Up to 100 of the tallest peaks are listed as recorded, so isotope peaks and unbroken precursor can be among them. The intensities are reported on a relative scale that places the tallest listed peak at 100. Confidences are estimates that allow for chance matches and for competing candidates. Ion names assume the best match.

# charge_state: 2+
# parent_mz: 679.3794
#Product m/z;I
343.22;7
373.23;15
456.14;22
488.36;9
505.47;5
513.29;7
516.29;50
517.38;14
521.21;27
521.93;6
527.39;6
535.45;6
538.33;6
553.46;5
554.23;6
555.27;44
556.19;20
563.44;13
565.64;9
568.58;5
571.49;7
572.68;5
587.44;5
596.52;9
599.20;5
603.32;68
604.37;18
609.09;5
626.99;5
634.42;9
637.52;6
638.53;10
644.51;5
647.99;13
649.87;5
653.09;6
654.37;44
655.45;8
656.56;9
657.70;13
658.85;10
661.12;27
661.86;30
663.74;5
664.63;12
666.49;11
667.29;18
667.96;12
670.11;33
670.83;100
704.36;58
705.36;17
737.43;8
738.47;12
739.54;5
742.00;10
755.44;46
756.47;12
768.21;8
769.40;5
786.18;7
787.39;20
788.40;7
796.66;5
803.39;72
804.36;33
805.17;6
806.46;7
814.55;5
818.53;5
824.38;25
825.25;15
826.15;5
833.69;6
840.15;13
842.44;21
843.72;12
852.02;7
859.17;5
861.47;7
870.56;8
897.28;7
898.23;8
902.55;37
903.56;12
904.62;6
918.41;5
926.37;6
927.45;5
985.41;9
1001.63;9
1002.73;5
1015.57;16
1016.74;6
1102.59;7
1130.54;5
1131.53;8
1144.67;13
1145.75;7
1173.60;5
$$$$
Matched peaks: 343.22 b3+ | 456.14 b4+ | 516.29 y4+ | 517.38 y4+ isotope | 527.39 a5+ | 538.33 b5-NH3+ | 555.27 b5+ | 556.19 b5+ isotope | 603.32 y5+ | 604.37 y5+ isotope | 654.37 b6+ | 655.45 b6+ isotope | 670.83 p-H2O++ | 704.36 y6+ | 705.36 y6+ isotope | 737.43 b7-H2O+ | 738.47 b7-NH3+ | 739.54 b7-NH3+ isotope | 755.44 b7+ | 756.47 b7+ isotope | 803.39 y7+ | 804.36 y7+ isotope | 824.38 b8-H2O+ | 825.25 b8-H2O+ isotope | 842.44 b8+ | 902.55 y8+ | 903.56 y8+ isotope | 1015.57 y9+ | 1016.74 y9+ isotope | 1144.67 y10+ | 1145.75 y10+ isotope
Shortlist:
1) NVELVVTSPLMR - 99%
PTMs: none | Elemental formula: C59H104N16O18S | Mass error: +0.5 ppm | Backbone bonds with an ion: 7 of 11 | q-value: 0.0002 | Protein match: Phosphoglycerate mutase-like protein 1 (KP509_16G045300, A0A8T2T1N0) | Residues: 73-84 | Taxon: Ceratopteris richardii | Observed mass: 1356.744 Da

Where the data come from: Sample organism: Ceratopteris richardii. Experimental condition: run type: fraction series; material: frond extract; extract: native extract, size exclusion chromatography. Protease: trypsin. Acquisition instrument: Orbitrap Fusion. Fragments were measured at unit resolution, so match them within 0.5 m/z.